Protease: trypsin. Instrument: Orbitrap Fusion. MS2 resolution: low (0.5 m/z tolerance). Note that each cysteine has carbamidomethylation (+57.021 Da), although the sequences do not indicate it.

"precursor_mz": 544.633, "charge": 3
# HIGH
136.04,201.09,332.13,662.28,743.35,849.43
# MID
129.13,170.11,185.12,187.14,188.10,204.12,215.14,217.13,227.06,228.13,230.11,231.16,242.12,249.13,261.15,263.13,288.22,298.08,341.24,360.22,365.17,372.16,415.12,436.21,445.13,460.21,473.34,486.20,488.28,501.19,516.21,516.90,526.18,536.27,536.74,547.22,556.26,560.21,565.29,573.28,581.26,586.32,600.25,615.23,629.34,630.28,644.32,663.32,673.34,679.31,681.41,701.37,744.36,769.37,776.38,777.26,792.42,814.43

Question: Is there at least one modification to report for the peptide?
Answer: Yes - oxidation on M1.

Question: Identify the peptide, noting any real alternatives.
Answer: M(+15.99)LAQLAVLNPEAFAK (prob. 99%)

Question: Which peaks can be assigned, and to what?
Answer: 662.28 y6, 332.13 b3, 743.35 b7 or b14^2, 663.32 y6+i, 644.32 b6, 445.13 y8^2, 460.21 b4, 261.15 b2, 372.16 b7^2, 565.29 y5, 436.21 y4, 776.38 y7, 547.22 y5-H2O, 573.28 b5, 365.17 y3, 129.13 y1-H2O

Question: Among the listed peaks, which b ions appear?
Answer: b2, b3, b4, b5, b6 and b7.